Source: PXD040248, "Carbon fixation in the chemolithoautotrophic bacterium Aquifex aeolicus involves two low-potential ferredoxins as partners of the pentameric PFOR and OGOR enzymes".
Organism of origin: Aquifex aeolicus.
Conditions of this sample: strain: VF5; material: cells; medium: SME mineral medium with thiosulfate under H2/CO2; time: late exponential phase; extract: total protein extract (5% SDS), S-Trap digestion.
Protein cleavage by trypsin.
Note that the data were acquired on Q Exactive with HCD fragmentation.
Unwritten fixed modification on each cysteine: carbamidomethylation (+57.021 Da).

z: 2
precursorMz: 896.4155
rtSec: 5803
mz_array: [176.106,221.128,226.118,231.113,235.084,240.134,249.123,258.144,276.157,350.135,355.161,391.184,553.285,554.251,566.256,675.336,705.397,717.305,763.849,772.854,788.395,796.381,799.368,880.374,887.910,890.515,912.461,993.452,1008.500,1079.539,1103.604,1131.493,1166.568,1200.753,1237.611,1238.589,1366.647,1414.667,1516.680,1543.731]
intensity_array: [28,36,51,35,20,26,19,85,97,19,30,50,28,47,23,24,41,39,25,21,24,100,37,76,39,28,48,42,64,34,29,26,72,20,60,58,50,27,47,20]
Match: FTEGLNHIYYYDEK
Estimated confidence: 0.99
PTMs: none
Precursor mass error: +0.7 ppm
Bond coverage: 8 of 13
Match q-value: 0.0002
From protein: Uncharacterized protein aq_545 (aq_545, O66822)
Species: Aquifex aeolicus
Neutral mass: 1790.816 Da
Cleavage: one end was not made by the enzyme
Explained peaks: 221.128 a2 | 231.113 b2-H2O | 249.123 b2 | 258.144 y2-H2O | 276.157 y2 | 391.184 y3 | 554.251 y4 | 717.305 y5 | 763.849 y12-NH3^2+ | 799.368 b7 | 880.374 y6 | 887.910 prec-NH3^2+ | 912.461 b8 | 993.452 y7 | 1238.589 b10 | 1414.667 y11 | 1516.680 b12